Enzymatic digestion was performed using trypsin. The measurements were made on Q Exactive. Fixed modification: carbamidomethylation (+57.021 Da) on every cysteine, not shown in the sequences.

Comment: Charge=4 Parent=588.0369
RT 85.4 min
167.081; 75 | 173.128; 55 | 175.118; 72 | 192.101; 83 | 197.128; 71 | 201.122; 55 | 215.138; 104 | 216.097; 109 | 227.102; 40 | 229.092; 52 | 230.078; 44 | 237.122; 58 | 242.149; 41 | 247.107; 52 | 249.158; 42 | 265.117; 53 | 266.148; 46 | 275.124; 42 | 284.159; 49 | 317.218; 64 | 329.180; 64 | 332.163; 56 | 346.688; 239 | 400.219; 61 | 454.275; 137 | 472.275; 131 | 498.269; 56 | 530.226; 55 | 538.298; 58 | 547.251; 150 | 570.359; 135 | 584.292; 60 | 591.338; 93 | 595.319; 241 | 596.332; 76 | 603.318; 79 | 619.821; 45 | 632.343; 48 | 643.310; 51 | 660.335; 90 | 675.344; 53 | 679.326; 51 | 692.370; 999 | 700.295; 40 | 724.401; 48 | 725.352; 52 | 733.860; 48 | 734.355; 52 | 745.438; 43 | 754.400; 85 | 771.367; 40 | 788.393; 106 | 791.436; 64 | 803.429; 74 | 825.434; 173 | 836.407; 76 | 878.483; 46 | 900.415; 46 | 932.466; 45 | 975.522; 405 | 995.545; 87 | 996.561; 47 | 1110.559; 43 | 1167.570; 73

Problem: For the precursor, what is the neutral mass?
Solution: 2348.118 Da, found by subtracting 1.00728 from the m/z and multiplying the difference by 4.

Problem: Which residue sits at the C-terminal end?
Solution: That is lysine (K).

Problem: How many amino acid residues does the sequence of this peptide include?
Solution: 23 amino acid residues.

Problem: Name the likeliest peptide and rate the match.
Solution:
  YTLSVDGFGGNAGDGLAYHHGLK	99%

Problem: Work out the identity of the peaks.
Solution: 825.434 = y7, 454.275 = y4, 591.338 = y5, 995.545 = y9, 754.400 = y6, 1167.570 = y11, 317.218 = y3, 584.292 = y11++, 237.122 = a2, 498.269 = y9++, 265.117 = b2, 725.352 = y15-NH3++, 734.355 = y15++ isotope, 247.107 = b2-H2O, 229.092 = internal GGN, 679.326 = b6, 733.860 = y15++, 619.821 = y12++, 230.078 = internal GDG, 1110.559 = y10, 242.149 = internal GLA
Likely also present: TNLAM[Oxidation]LQPSVPGYTVR [z=3] - 175.118 = y1, 216.097 = b2, 329.180 = b3, 400.219 = b4, 538.298 = y4, 547.251 = b5, 595.319 = y5, 660.335 = b6, 692.370 = y6, 788.393 = b7, 791.436 = y7, 975.522 = y9